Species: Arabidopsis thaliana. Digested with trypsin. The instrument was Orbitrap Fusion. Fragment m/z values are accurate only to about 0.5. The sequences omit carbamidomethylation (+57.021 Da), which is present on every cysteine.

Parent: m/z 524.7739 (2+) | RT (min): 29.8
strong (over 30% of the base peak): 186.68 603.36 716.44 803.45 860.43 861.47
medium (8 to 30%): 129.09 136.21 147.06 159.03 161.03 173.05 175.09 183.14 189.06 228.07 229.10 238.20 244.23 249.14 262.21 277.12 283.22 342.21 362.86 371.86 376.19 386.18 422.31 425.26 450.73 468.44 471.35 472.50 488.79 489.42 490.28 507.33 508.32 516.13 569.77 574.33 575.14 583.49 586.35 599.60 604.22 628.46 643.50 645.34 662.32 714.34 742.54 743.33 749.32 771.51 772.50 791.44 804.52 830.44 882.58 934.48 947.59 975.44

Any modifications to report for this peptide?
No modifications to list.

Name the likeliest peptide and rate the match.
- TSGSLNLSNR | 99%

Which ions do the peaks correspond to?
161.03 is a2, 175.09 is y1, 189.06 is b2, 228.07 is b3-H2O, 376.19 is y3, 489.42 is y4, 586.35 is y5-NH3, 603.36 is y5, 604.22 is y5 M+1, 716.44 is y6, 803.45 is y7, 804.52 is y7 M+1, 860.43 is y8, 861.47 is y8 M+1, 947.59 is y9

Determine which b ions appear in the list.
b2.

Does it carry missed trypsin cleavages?
No.